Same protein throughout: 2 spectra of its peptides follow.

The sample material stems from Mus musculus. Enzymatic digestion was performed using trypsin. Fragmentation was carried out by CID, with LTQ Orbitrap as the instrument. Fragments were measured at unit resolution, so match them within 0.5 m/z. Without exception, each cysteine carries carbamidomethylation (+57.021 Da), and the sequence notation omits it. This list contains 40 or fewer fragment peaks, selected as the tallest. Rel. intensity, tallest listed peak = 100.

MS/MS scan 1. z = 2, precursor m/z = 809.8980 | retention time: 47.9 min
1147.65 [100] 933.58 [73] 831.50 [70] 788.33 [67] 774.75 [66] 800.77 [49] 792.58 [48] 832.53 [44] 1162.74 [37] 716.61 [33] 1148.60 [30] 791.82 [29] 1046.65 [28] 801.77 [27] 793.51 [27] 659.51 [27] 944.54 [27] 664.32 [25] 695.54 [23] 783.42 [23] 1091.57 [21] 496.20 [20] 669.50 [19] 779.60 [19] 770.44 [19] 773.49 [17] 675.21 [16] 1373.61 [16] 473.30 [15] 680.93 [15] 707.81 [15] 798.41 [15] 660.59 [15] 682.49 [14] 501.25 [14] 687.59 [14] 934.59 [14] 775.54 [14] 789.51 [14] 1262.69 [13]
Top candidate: EEVVAM[+15.9949]IGDGPCVVK
How sure: confident, 99%
Close rivals: -
Peak identities: 659.51: y6; 774.75: y7 +D; 831.50: y8 +G; 944.54: y9 +I; 1091.57: y10 +M[+15.9949]; 1162.74: y11 +A; 680.93: y13²⁺ +VV; 675.21: b6; 788.33: b7 +I; 1373.61: b13; 770.44: b7-H2O; 800.77: precursor-H2O²⁺; 660.59: y6 M+1; 789.51: b7 M+1; 832.53: y8 M+1

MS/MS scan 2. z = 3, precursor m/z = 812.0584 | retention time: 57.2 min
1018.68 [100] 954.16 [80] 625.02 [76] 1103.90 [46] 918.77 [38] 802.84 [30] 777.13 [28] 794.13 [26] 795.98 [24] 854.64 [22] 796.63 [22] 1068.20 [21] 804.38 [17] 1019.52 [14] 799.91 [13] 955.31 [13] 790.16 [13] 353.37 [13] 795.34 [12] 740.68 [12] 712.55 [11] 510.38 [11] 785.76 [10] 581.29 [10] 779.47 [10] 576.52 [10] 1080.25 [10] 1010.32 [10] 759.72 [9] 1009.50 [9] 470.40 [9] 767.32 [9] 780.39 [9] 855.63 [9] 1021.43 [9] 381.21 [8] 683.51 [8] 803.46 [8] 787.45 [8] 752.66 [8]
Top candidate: EVAVEAQVECAPPPDVWCHIK
How sure: confident, 99%
Close rivals: -
Peak identities: 576.52: y9²⁺; 625.02: y10²⁺ +P; 740.68: y12²⁺ +CA; 854.64: y14²⁺ +VE; 918.77: y15²⁺ +Q; 954.16: y16²⁺ +A; 1018.68: y17²⁺ +E; 1068.20: y18²⁺ +V; 712.55: y18³⁺; 1103.90: y19²⁺ +A; 381.21: b4-H2O; 581.29: b6-H2O

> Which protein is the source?
Plexin-B1 (Plxnb1, Q8CJH3).